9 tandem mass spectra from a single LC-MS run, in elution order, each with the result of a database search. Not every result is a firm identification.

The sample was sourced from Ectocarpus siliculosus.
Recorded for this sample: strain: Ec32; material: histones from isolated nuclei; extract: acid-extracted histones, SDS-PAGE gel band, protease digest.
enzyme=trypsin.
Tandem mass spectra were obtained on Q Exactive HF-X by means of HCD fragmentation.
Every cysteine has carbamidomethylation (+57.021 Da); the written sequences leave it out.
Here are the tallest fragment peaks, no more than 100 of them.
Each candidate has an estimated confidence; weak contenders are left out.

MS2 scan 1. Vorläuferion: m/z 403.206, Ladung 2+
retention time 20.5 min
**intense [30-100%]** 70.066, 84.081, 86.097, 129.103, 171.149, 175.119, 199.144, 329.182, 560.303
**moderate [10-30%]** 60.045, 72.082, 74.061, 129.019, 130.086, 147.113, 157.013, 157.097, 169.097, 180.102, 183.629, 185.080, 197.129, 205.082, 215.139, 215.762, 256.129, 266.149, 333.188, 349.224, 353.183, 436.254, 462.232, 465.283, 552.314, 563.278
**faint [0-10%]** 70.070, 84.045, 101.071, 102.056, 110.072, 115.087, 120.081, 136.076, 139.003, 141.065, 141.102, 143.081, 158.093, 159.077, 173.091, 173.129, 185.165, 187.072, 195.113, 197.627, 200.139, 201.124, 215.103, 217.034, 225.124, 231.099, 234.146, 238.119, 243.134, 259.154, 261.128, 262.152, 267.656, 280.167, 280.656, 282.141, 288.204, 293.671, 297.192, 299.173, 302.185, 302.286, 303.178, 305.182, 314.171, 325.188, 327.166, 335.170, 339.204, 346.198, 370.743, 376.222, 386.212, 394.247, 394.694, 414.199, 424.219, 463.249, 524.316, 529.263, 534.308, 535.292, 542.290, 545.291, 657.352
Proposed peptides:
- ELTEASR (confidence 75%)
Neutral mass: 804.397 Da
Annotated peaks: 60.045 immonium S; 74.061 immonium T; 84.045 immonium E-H2O; 86.097 immonium L/I; 102.056 a1; 158.093 y1-NH3; 175.119 y1; 215.139 a2; 225.124 b2-H2O; 243.134 b2; 262.152 y2; 282.141 y5 2+; 333.188 y3; 394.694 prec-NH3 2+; 462.232 y4; 563.278 y5
Likely interfering peptide: KAPPASPPSAASK [z=3] - 147.113 y1; 200.139 b2; 234.146 y2; 297.192 b3; 305.182 y3; 376.222 y4; 394.247 b4; 463.249 y5; 465.283 b5; 552.314 b6; 560.303 y6

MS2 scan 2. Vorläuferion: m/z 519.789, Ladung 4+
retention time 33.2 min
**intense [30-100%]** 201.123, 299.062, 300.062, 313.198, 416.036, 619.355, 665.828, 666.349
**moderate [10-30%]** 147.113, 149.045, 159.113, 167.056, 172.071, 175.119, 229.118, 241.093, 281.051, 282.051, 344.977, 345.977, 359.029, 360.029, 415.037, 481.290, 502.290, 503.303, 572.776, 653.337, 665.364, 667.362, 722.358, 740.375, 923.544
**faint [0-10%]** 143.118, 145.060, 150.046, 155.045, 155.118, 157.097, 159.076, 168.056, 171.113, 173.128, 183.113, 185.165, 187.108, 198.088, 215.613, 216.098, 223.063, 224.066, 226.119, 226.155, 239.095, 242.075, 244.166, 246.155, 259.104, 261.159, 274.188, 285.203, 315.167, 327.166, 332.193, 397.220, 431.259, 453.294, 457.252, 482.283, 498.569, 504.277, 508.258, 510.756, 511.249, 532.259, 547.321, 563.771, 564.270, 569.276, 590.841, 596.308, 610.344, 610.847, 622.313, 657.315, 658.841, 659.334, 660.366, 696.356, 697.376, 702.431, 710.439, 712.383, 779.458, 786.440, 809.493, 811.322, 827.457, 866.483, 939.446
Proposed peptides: not identified
Neutral mass: 2075.127 Da

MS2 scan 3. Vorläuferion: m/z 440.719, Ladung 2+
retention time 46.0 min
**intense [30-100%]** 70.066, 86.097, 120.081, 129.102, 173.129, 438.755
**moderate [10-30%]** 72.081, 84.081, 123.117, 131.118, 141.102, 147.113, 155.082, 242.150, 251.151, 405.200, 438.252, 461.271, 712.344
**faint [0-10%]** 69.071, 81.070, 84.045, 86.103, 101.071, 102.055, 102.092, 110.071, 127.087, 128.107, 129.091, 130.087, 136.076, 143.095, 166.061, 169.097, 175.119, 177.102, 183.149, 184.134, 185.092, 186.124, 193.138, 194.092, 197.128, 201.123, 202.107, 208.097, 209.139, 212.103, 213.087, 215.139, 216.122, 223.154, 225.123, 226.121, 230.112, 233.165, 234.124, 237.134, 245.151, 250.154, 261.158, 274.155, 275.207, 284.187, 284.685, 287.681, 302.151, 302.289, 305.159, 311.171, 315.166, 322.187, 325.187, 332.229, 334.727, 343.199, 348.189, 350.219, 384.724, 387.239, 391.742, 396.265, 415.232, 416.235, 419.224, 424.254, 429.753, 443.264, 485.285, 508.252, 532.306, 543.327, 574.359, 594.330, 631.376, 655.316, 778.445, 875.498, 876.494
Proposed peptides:
- APGFGEFR (confidence 80%)
Neutral mass: 879.423 Da
Annotated peaks: 70.066 immonium P; 84.045 immonium E-H2O; 102.055 immonium E; 120.081 immonium F; 141.102 a2; 169.097 b2; 175.119 y1; 226.121 b3; 302.151 PGF internal; 305.159 y2-NH3; 322.187 y2; 405.200 y7 2+; 508.252 y4; 655.316 y5; 712.344 y6
Likely interfering peptide: LQTVPGFIEGKK [z=3] - 147.113 y1; 242.150 b2; 275.207 y2; 332.229 y3; 343.199 b3; 461.271 y4; 574.359 y5; 778.445 y7; 875.498 y8

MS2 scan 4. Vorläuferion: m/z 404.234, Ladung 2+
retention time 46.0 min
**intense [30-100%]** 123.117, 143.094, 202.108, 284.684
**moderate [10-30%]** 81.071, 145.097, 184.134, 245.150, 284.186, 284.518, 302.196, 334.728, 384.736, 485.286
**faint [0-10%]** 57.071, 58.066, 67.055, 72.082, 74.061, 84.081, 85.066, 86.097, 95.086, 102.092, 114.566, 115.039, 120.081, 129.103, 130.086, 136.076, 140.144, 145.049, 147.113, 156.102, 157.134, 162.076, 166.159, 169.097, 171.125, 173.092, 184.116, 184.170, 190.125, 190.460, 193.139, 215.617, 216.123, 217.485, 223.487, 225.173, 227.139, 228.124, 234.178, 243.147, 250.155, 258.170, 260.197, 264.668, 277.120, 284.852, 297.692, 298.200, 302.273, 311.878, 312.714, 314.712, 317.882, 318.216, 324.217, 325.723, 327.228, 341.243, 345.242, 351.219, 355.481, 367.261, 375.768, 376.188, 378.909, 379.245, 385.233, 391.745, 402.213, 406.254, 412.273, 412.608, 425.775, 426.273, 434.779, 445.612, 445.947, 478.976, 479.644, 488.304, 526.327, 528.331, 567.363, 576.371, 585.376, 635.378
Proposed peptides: unidentified
Neutral mass: 806.453 Da

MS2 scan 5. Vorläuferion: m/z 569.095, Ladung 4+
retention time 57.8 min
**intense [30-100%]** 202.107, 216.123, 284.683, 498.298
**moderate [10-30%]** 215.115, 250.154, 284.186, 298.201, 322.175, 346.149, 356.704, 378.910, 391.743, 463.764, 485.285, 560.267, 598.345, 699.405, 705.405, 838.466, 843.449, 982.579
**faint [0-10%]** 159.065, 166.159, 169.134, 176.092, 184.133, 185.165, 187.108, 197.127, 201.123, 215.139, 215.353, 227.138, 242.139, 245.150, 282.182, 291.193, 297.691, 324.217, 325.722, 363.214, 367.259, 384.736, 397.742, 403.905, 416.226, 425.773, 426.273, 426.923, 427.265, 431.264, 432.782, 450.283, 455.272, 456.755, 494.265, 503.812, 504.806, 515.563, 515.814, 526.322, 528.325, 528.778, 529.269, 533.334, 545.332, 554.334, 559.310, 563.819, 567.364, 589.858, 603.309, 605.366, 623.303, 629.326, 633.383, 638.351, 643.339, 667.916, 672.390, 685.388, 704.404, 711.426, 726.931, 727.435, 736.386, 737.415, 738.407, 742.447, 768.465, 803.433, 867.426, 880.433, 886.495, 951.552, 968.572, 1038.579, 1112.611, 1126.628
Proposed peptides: not identified
Neutral mass: 2272.351 Da
Part of the spectrum fits: VSLTVTAATFK [z=2] - 187.108 b2; 638.351 y6; 672.390 b7; 737.415 y7; 838.466 y8; 951.552 y9; 1038.579 y10

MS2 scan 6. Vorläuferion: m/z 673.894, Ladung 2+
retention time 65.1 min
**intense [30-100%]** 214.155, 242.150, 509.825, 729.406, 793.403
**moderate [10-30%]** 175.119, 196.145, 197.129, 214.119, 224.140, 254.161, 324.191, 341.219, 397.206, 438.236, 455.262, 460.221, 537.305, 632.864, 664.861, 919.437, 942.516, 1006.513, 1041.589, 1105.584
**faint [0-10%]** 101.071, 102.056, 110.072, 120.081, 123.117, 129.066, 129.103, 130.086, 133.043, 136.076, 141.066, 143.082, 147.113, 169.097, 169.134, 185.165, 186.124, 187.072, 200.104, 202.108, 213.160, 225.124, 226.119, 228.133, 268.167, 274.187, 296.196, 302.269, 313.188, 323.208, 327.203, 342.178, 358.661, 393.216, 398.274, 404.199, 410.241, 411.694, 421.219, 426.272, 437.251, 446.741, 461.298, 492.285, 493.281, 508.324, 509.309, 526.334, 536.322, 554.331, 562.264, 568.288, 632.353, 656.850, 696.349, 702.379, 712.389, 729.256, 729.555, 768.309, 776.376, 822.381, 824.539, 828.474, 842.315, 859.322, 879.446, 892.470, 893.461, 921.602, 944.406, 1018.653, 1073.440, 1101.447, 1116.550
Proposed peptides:
- AAGEPPGPVIALVR (confidence 65%)
Neutral mass: 1345.773 Da
Annotated peaks: 102.056 immonium E; 143.082 b2; 175.119 y1; 200.104 b3; 274.187 y2; 461.298 y9 2+; 509.825 y10 2+; 562.264 b7-H2O; 824.539 y8; 921.602 y9; 942.516 b11-H2O; 1018.653 y10
Likely interfering peptide: QLVNVPQFM[Oxidation]VR [z=2] - 242.150 b2; 341.219 b3; 455.262 b4; 554.331 b5; 696.349 y5; 793.403 y6; 892.470 y7; 1006.513 y8; 1105.584 y9

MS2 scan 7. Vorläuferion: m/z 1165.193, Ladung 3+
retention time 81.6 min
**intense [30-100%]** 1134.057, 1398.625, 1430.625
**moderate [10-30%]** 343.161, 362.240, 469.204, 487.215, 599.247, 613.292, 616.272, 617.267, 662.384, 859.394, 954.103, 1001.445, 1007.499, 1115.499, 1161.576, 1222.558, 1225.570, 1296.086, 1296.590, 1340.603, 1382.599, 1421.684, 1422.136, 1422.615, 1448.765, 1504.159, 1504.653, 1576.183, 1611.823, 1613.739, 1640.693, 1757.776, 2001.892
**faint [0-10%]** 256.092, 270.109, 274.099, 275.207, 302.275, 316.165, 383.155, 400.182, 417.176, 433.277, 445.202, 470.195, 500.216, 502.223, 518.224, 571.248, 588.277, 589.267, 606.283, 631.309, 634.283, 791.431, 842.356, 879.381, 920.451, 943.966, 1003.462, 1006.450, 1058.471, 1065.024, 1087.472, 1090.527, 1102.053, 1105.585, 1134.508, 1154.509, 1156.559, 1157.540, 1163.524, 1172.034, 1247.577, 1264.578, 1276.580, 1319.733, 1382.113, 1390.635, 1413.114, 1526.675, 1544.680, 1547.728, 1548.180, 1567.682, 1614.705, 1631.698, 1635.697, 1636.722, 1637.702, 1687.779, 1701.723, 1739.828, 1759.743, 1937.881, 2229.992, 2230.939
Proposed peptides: no reliable match
Neutral mass: 3492.557 Da

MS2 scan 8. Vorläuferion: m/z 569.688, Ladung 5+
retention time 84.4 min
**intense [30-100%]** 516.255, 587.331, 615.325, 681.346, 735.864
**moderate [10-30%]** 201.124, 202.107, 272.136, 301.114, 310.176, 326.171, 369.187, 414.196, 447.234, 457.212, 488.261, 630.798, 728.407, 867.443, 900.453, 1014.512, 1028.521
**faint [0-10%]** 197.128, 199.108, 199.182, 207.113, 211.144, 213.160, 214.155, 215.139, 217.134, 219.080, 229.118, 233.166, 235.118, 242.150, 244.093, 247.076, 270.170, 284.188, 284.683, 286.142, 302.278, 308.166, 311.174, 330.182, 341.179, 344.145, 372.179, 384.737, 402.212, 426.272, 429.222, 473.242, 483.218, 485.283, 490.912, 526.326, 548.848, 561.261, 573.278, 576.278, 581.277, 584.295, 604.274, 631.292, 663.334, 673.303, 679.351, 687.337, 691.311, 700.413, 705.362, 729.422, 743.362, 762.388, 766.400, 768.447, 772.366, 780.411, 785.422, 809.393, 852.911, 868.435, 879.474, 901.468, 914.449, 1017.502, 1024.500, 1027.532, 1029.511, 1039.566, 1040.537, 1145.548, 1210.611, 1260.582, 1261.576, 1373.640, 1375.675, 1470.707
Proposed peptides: no peptide assigned
Neutral mass: 2843.404 Da

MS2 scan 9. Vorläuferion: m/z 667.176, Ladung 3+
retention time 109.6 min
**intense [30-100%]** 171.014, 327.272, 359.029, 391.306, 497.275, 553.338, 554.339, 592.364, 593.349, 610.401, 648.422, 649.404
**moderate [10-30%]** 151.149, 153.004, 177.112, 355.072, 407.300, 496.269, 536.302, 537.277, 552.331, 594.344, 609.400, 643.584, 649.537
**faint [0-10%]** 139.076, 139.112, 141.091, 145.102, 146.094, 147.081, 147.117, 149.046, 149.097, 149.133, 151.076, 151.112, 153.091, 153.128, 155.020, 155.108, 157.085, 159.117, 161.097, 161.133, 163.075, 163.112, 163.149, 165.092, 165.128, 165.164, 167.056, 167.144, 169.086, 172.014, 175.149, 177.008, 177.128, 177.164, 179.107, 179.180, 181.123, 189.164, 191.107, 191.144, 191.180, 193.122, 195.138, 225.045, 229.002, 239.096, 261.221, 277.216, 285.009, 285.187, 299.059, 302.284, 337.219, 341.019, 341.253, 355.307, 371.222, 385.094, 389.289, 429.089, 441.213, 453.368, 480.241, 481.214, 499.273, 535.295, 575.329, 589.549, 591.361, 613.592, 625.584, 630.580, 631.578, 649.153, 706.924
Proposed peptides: no reliable match
Neutral mass: 1998.506 Da